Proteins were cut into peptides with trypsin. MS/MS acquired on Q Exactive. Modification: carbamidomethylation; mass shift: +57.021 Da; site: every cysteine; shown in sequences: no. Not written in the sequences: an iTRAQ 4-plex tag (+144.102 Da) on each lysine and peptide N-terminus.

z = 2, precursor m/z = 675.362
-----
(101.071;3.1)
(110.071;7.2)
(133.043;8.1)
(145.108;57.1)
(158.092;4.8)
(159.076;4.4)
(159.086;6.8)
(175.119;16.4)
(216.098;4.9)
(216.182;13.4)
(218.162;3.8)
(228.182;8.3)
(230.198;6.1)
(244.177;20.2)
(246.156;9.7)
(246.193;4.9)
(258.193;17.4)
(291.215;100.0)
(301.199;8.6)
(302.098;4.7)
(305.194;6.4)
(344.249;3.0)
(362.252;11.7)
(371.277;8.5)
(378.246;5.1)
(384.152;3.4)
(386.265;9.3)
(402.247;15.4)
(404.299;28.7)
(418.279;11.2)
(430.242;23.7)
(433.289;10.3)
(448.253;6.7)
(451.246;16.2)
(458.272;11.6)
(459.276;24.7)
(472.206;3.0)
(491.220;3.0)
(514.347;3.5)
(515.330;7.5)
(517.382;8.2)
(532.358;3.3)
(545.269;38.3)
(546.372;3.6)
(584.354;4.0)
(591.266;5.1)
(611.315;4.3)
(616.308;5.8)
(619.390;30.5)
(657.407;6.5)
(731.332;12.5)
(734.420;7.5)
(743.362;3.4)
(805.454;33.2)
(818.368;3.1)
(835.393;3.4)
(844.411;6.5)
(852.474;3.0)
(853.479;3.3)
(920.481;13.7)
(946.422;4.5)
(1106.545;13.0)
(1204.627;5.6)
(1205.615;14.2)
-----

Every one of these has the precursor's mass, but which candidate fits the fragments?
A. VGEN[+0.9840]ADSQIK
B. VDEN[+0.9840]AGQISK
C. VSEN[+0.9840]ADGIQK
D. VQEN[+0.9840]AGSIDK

A, i.e. VGEN[+0.9840]ADSQIK.

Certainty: 99%
What each peak is:
mz,ion
291.215,y1
404.299,y2
532.358,y3
619.390,y4
734.420,y5
805.454,y6
920.481,y7
1106.545,y9
244.177,b1
301.199,b2
430.242,b3
545.269,b4
616.308,b5
731.332,b6
818.368,b7
946.422,b8
514.347,y3-H2O
515.330,y3-NH3
216.182,a1
402.247,a3
216.098,SQ internal
302.098,GEN[+0.9840] internal
101.071,immonium Q
145.108,intact tag